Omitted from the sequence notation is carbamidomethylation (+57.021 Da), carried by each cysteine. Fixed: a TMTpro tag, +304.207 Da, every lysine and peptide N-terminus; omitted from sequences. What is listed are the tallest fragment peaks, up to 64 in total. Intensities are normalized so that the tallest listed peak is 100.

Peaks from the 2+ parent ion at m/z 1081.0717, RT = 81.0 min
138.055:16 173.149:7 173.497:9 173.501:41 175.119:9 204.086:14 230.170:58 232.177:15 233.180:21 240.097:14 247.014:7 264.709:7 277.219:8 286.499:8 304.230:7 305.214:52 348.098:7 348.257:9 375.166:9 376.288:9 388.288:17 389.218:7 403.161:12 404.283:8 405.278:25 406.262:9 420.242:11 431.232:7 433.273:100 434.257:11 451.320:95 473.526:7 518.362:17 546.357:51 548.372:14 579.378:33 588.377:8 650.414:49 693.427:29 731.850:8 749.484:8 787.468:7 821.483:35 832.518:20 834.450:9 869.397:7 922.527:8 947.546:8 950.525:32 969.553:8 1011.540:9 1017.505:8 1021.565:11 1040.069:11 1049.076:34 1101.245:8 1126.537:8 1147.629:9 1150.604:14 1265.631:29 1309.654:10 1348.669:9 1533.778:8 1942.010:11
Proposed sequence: QIFQEAEDM[Oxidation]VAQK (confidence 0.99)
Chemical formula: C82[13C]14H155N19[15N]4O30S; Calculated monoisotopic mass: 2160.1382 Da; Precursor error: -4.3 ppm; Intensity explained: 59%; Bond coverage: 12 of 12
Fragment annotation: 305.21 intact tag, 389.22 internal IFQ, 405.28 a1, 433.27 b1, 451.32 y1, 518.36 a2, 546.36 b2, 579.38 y2, 650.41 y3, 693.43 b3, 749.48 y4, 821.48 b4, 832.52 y5-CH4SO, 922.53 a5, 947.55 y6-CH4SO, 950.53 b5, 1011.54 y6, 1021.57 b6, 1049.08 precursor-CH4SO++, 1147.63 y8-CH4SO, 1150.60 b7, 1265.63 b8, 1348.67 b9-CH4SO

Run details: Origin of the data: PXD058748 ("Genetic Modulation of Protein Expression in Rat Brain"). Biological source: Rattus norvegicus. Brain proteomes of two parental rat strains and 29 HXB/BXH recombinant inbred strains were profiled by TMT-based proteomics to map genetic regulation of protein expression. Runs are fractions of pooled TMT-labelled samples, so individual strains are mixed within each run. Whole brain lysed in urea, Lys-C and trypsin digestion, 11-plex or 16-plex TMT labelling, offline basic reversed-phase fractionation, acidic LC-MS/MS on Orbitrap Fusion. The sample was digested using trypsin. Which instrument and fragmentation? Orbitrap Fusion and HCD.